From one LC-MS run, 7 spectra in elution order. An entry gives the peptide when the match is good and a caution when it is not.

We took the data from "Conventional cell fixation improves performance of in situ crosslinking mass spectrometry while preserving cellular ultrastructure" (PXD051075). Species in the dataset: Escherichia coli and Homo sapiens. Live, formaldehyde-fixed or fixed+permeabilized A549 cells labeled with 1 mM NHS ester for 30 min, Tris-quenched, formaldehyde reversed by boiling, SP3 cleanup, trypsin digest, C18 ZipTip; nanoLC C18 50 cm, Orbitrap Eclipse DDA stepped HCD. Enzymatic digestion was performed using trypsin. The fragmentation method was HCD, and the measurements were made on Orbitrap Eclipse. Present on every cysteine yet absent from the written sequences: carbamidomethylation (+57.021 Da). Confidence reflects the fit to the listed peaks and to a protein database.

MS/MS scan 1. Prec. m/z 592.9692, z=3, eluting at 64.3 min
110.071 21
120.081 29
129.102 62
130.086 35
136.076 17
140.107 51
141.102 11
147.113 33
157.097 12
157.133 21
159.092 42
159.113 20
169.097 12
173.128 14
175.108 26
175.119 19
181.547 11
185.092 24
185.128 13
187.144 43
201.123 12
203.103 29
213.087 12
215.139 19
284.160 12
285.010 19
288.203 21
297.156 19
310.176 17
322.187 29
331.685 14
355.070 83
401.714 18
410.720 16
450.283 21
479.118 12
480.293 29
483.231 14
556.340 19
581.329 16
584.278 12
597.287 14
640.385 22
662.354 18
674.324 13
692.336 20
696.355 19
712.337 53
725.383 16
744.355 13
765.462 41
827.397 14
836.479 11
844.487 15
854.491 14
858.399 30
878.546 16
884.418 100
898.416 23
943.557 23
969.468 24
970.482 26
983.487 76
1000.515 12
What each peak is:
m/z 110.07: Imm-H
m/z 120.08: Imm-F
m/z 129.10: y1-H2O
m/z 130.09: y1-NH3
m/z 147.11: y1
m/z 157.13: a1
m/z 331.69: b5(2+)
m/z 401.71: b7-H2O(2+)
m/z 410.72: b7(2+)
m/z 450.28: b3
m/z 597.29: y5
m/z 744.36: y6
m/z 858.40: y7
Rank 1: K[Propionyl]KHPDASVNFSEFSK (very likely)
Matched intensity: 21% | Measured neutral mass: 1775.886 Da

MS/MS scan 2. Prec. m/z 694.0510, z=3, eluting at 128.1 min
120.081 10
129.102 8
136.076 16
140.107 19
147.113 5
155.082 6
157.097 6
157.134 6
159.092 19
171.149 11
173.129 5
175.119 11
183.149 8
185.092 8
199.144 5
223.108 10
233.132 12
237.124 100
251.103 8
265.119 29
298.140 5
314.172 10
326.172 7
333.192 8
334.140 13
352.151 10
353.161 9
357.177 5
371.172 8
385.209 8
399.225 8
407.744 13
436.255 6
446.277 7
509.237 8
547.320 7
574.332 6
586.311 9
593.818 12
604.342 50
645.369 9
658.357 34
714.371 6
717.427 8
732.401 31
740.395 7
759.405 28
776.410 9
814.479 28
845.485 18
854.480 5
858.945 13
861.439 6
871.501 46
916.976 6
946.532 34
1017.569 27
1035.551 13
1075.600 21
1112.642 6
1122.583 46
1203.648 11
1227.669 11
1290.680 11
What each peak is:
m/z 171.15: a2
m/z 175.12: y1
m/z 199.14: b2
m/z 314.17: b3
m/z 357.18: internal DGK[Propionyl]
m/z 385.21: b4
m/z 399.23: internal VDAL
m/z 407.74: y7(2+)
m/z 436.26: y8(2+)
m/z 547.32: y4
m/z 604.34: y5
m/z 717.43: y6
m/z 740.40: b8
m/z 814.48: y7
m/z 854.48: y8-NH3
m/z 871.50: y8
m/z 1112.64: y10
m/z 1227.67: y11
Rank 1: VVDALGNAIDGK[Propionyl]GPIGSK[Propionyl]TR (very likely)
Matched intensity: 26% | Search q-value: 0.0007 | Measured neutral mass: 2079.131 Da

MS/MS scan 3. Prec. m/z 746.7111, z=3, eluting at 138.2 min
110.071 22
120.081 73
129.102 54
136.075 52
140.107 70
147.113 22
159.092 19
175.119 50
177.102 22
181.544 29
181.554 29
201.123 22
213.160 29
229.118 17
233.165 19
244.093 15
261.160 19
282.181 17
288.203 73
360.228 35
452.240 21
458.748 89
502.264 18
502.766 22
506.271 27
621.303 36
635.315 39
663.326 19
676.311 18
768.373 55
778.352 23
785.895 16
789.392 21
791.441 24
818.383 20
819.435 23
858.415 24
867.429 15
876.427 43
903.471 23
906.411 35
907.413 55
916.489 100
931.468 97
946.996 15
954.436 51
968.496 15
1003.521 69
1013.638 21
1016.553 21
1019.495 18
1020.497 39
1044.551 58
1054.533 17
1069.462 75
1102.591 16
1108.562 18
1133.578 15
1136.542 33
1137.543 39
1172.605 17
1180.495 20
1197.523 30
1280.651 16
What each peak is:
m/z 110.07: Imm-H
m/z 120.08: Imm-F
m/z 136.08: Imm-Y
m/z 175.12: y1
m/z 201.12: a2
m/z 229.12: b2
m/z 458.75: y7(2+)
m/z 502.26: y8(2+)
m/z 506.27: y4
m/z 635.32: y5
m/z 676.31: b5
m/z 789.39: b6
m/z 819.44: y6
m/z 858.42: b7-H2O
m/z 876.43: b7
m/z 916.49: y7
m/z 1003.52: y8
m/z 1102.59: y9
m/z 1136.54: b9
m/z 1137.54: b9+i
Rank 1: VEYHFLSPYVSPK[Propionyl]ESPFR (very likely)
Matched intensity: 37% | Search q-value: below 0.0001 | Measured neutral mass: 2237.111 Da

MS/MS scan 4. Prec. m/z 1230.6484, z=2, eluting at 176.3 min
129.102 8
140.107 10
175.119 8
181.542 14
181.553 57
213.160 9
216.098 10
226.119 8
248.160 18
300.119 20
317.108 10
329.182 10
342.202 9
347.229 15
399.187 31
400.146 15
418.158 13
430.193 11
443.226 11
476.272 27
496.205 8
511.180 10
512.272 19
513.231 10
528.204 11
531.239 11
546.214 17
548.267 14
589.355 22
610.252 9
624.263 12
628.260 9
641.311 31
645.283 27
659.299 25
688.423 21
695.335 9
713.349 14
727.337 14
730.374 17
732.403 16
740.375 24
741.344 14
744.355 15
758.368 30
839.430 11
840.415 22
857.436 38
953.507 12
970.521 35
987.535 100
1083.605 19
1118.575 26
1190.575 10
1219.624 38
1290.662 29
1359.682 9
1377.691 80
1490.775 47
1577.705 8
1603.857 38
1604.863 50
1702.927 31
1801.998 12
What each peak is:
m/z 129.10: y1-H2O
m/z 213.16: internal VL
m/z 216.10: internal NT
m/z 248.16: y2
m/z 300.12: internal PSD
m/z 317.11: internal N[Deamidated]SN
m/z 329.18: internal TQV
m/z 342.20: internal VLE
m/z 347.23: y3
m/z 399.19: internal PSDV
m/z 418.16: internal N[Deamidated]SNT
m/z 430.19: b4
m/z 443.23: internal NTQV
m/z 476.27: y4
m/z 512.27: internal PSDVL
m/z 513.23: b5-H2O
m/z 531.24: b5
m/z 589.36: y5
m/z 641.31: internal PSDVLE
m/z 659.30: b6
m/z 688.42: y6
m/z 730.37: a7
m/z 741.34: b7-NH3
m/z 758.37: b7
m/z 839.43: b8-H2O
m/z 840.42: b8-NH3
m/z 857.44: b8
m/z 970.52: b9
m/z 987.54: y9
m/z 1083.61: b10
m/z 1118.58: y10
m/z 1219.62: y11
m/z 1290.66: y12
m/z 1359.68: y13-H2O
m/z 1377.69: y13
m/z 1490.78: y14
m/z 1603.86: y15
m/z 1604.86: y15+i
m/z 1702.93: y16
m/z 1802.00: y17
Rank 1: LN[Deamidated]SNTQVVLLSATMPSDVLEVTK (toss-up); or LNSN[Deamidated]TQVVLLSATMPSDVLEVTK (long shot)
The fragments leave the site open.
Measured neutral mass: 2459.282 Da

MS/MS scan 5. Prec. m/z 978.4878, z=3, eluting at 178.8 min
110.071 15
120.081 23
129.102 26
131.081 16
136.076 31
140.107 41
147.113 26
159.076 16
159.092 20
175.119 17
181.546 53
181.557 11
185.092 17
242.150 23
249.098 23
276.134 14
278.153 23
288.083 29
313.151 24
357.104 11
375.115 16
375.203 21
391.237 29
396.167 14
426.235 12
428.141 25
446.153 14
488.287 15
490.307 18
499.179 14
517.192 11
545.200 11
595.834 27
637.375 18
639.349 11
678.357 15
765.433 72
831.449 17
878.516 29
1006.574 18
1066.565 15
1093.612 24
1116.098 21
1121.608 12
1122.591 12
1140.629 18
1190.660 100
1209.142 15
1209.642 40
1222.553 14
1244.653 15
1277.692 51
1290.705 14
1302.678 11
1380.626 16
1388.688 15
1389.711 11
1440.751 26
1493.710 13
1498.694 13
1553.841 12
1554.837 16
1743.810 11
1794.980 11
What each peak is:
m/z 110.07: Imm-H
m/z 120.08: Imm-F
m/z 129.10: y1-H2O
m/z 131.08: a2
m/z 136.08: Imm-Y
m/z 147.11: y1
m/z 159.08: b2
m/z 159.09: Imm-W
m/z 185.09: internal SP
m/z 242.15: internal GK[Propionyl]
m/z 276.13: internal GAF
m/z 278.15: y2
m/z 288.08: internal N[Deamidated]GD
m/z 313.15: internal PSQ
m/z 375.12: internal SN[Deamidated]GD
m/z 375.20: internal GAFV
m/z 391.24: y3
m/z 426.24: internal PSQI
m/z 428.14: b5-H2O
m/z 446.15: b5
m/z 490.31: y4
m/z 499.18: b6-H2O
m/z 517.19: b6
m/z 595.83: y11(2+)
m/z 637.38: y5
m/z 639.35: y12(2+)
m/z 765.43: y7
m/z 878.52: y8
m/z 1006.57: y9
m/z 1066.57: y19(2+)
m/z 1093.61: y10
m/z 1116.10: y20(2+)
m/z 1190.66: y11
m/z 1209.14: y21(2+)
m/z 1209.64: y21(2+)+i
m/z 1244.65: y22(2+)
m/z 1277.69: y12
m/z 1380.63: b13
m/z 1440.75: y13
m/z 1493.71: b14
m/z 1553.84: y14
m/z 1554.84: y14+i
m/z 1743.81: b16
m/z 1794.98: y16
Rank 1: ASN[Deamidated]GDAWVEAHGK[Propionyl]LYSPSQIGAFVLMK (very likely)
Matched intensity: 75% | Measured neutral mass: 2932.442 Da

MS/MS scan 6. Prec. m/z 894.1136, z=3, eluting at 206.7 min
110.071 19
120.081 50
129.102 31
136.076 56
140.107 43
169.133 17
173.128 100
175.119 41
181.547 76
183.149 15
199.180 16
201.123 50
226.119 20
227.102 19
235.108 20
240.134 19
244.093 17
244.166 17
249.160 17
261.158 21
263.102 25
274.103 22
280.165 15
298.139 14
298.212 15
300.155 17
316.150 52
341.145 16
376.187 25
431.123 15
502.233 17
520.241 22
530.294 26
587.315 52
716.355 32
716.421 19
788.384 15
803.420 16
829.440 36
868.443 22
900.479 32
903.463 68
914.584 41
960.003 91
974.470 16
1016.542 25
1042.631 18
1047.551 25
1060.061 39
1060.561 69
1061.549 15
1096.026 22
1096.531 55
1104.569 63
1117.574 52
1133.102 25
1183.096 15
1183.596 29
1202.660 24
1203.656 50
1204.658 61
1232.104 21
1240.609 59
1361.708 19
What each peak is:
m/z 136.08: Imm-Y
m/z 173.13: a2
m/z 175.12: y1
m/z 201.12: b2
m/z 298.14: b3-H2O
m/z 298.21: internal IIA
m/z 300.16: internal AEV
m/z 316.15: b3
m/z 716.42: y6
m/z 803.42: y13(2+)
m/z 903.46: y15(2+)
m/z 960.00: y16(2+)
m/z 1016.54: y17(2+)
m/z 1060.06: y18(2+)
m/z 1060.56: y18(2+)+i
m/z 1117.57: y19(2+)
m/z 1183.10: y20(2+)
m/z 1183.60: y20(2+)+i
m/z 1232.10: y21-NH3(2+)
m/z 1240.61: y21(2+)
Rank 1: SLDMDSIIAEVK[Propionyl]AQYEDIANRSR (long shot)
Measured neutral mass: 2679.319 Da

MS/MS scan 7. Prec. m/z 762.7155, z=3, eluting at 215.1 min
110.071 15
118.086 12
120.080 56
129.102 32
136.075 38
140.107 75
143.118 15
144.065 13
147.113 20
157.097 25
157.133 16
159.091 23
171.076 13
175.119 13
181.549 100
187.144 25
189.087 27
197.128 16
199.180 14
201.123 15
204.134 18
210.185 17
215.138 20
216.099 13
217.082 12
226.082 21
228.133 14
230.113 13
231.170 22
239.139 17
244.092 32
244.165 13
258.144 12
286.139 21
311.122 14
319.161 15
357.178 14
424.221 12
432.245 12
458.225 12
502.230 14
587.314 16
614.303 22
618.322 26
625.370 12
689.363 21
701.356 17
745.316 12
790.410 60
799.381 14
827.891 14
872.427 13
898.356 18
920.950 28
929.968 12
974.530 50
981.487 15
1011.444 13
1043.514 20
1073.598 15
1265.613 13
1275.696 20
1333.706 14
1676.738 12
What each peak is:
m/z 120.08: Imm-F
m/z 129.10: y1-H2O
m/z 147.11: y1
m/z 159.09: Imm-W
m/z 189.09: a2
m/z 204.13: y2
m/z 217.08: b2
m/z 286.14: internal LDG
m/z 319.16: y3
m/z 432.25: y4
m/z 618.32: y5
m/z 689.36: y6
m/z 790.41: y7
m/z 898.36: b8
m/z 974.53: y8
m/z 1011.44: b9
m/z 1073.60: y9
m/z 1275.70: y11
Rank 1: DTN[Deamidated]GSQFFITTVK[Propionyl]TAWLDGK (very likely); or DTNGSQ[Deamidated]FFITTVK[Propionyl]TAWLDGK (long shot)
Matched intensity: 34% | Measured neutral mass: 2285.125 Da